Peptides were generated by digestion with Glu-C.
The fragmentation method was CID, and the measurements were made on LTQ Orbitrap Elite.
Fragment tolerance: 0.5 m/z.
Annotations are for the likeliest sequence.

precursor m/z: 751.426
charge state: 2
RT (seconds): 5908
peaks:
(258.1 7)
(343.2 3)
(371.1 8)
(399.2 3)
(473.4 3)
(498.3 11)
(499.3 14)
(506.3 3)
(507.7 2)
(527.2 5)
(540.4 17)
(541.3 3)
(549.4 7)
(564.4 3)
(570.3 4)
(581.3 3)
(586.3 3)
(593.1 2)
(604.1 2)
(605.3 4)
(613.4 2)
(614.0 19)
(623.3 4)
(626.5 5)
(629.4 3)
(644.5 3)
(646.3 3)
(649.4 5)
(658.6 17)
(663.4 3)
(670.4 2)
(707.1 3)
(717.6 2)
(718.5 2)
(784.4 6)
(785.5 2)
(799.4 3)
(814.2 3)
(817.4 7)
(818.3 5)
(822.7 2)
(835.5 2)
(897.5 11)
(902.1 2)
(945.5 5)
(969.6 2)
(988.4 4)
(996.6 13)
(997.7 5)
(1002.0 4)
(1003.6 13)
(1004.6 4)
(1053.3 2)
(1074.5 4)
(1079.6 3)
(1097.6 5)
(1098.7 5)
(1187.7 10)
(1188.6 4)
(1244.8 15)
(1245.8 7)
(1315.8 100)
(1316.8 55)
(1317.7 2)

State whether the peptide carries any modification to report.
The answer is no.

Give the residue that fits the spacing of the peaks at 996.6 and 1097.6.
Difference 101.0, in line with threonine (T) (residue mass 101.0).

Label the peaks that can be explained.
506.3 y5, 605.3 y6, 718.5 y7, 1003.6 y10, 371.1 b4, 499.3 b5, 784.4 b8, 897.5 b9, 996.6 b10, 1097.6 b11, 1315.8 b13, 658.6 b13^2, 1079.6 b11-H2O, 540.4 b11-H2O^2, 343.2 a4, 614.0 y12-H2O^2 or b12-H2O^2, 1244.8 y12 or b12, 785.5 b8+i, 997.7 b10+i, 1004.6 y10+i, 1316.8 b13+i

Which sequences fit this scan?
TGVIKPGMIVTFAPA
ID confidence: near certain

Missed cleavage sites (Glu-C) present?
None present.

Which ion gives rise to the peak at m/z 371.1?
You are looking at b4 at m/z 371.1, which corresponds to the first 4 residues (TGVI), charge 1+.

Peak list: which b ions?
b4, b5, b8, b9, b10, b11 and b13.

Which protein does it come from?
Elongation factor 1-alpha-A (tef101, P0CT53), residues 267 to 281; the same sequence is also encoded elsewhere (other genes: 1).